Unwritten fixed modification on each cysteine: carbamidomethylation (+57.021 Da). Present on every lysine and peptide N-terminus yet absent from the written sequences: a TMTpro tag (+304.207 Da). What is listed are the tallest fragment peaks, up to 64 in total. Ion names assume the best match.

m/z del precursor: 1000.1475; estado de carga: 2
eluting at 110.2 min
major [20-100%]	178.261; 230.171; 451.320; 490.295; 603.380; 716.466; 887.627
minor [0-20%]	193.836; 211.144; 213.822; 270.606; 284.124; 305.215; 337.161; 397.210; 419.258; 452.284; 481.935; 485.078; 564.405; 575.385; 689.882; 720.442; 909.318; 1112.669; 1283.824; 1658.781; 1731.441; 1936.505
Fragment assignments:
211.144  internal LP
284.124  internal PEG
305.215  cleaved tag
397.210  internal LPEG
419.258  b1
451.320  y1
490.295  b2
564.405  y2
575.385  a3
603.380  b3
716.466  b4
887.627  y5
1112.669  b8
1283.824  y9
Proposed sequence: NALLPEGIPLLLK (99%)
Modified residues: only the fixed ones
Elemental formula: C82[13C]14H165N17[15N]4O23
Precursor error: +3.3 ppm
Intensity explained: 58%
Cleavages seen: 7 of 12
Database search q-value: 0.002
Protein: Microsomal triglyceride transfer protein large subunit (Mttp, O08601)
Residues: 479-491
Organism: Mus musculus
Neutral mass: 1998.280 Da
Order not shown by the fragments: P5-I8, P9-L11

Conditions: Sample source (organism): Mus musculus. Sample conditions: material: heart. The digest was prepared with trypsin. Mass spectrometer Orbitrap Fusion Lumos, fragmentation HCD.